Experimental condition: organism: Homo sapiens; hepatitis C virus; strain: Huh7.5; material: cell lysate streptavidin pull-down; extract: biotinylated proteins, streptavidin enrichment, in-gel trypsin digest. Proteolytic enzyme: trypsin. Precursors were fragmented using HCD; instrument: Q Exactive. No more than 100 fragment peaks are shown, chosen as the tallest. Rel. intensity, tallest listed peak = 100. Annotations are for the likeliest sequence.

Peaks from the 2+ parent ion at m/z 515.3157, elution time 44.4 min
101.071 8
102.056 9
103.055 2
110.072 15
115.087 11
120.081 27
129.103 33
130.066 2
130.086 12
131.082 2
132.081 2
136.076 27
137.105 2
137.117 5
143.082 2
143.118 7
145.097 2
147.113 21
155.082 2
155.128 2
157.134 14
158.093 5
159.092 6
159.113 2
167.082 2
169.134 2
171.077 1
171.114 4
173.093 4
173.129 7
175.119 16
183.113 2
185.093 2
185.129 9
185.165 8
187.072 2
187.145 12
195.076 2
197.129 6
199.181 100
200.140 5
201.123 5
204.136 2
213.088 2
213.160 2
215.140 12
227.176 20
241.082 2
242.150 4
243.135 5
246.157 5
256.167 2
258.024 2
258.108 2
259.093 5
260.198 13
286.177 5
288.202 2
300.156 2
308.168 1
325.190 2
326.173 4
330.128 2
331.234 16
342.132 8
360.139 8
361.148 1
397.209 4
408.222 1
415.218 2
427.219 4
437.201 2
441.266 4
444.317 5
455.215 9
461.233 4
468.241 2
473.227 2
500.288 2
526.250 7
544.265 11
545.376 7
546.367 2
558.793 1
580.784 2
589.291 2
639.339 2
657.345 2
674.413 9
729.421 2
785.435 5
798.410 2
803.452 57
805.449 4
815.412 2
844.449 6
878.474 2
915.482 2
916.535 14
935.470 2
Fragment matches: 147.113 = y1; 260.198 = y2; 331.234 = y3; 444.317 = y4; 674.413 = y6; 803.452 = y7; 916.535 = y8; 227.176 = b2; 129.103 = y1-H2O; 130.086 = y1-NH3; 785.435 = y7-H2O; 199.181 = a2; 286.177 = internal TLA; 342.132 = internal EET-H2O; 360.139 = internal EET; 415.218 = internal ETLA; 473.227 = internal IEET; 102.056 = Imm-E
Peptide candidates:
1) IIEETLALK [0.99]
Modifications: none | Precursor error: +4.9 ppm | Cleavages seen: 7 of 8 | Protein: Actin-related protein 2/3 complex subunit 2 (ARPC2, O15144) | Position in protein: 10-18 | Measured neutral mass: 1028.617 Da | Residues whose order the peaks leave open: E4-T5